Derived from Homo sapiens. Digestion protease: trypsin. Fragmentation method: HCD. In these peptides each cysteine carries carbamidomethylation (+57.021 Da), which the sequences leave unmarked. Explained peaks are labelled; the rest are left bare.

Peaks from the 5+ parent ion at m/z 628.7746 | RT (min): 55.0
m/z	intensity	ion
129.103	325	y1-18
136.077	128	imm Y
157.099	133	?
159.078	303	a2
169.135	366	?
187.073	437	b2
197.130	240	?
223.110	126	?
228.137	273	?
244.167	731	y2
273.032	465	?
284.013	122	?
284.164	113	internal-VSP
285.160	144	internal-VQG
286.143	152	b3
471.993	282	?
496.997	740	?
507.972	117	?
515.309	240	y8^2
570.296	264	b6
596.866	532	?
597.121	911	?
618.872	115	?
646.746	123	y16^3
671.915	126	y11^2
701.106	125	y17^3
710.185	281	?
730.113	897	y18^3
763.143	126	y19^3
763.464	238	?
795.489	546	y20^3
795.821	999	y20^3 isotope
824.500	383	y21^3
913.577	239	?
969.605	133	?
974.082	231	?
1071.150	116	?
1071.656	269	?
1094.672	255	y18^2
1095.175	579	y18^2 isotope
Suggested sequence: GEVQGVVSPVSYLLQLKGKKHVLHLWPK
Posterior probability: 90%
Molecular formula: C148H239N39O36
Mass error: +9.4 ppm
Bonds covered: 12 of 27
Protein match: Disintegrin and metalloproteinase domain-containing protein 30 (ADAM30, Q9UKF2)
Location: 53-80
Protein's organism: Homo sapiens
Measured neutral mass: 3138.837 Da
Order taken from the database: G1-E2, Q4-V6, L13-K17, G18-K20, H21-W26, P27-K28